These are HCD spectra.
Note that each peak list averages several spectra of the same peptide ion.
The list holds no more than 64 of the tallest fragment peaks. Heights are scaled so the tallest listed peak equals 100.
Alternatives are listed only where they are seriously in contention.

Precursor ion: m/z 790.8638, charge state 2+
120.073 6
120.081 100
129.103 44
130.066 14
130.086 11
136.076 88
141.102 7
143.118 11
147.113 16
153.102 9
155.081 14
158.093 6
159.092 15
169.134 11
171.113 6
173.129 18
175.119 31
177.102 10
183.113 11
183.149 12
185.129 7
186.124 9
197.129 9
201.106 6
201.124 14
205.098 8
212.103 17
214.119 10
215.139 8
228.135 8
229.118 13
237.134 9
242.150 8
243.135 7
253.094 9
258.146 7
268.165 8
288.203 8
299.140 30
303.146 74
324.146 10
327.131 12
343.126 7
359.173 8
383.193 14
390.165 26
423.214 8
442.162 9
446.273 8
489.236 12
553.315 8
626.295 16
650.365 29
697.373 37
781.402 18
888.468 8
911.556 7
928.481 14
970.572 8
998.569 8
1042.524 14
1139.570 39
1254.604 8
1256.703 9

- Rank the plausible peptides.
  YYDPNFMGFSALR (very strong)

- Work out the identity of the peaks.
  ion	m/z
y1	175.12
y2	288.20
y4	446.27
y6	650.37
y7	781.40
y8	928.48
y9	1042.52
y10	1139.57
y11	1254.60
b2	327.13
b3	442.16
y1-NH3	158.09
a2	299.14
internal-PNF	359.17
F immonium	120.08
Y immonium	136.08

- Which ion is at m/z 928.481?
  m/z 928.481 is y8: the last 8 residues (FMGFSALR), charge 1+.

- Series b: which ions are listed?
  b2 and b3.

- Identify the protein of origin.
  Quercetin 2,3-dioxygenase (yhhW, P46852), residues 29 to 41.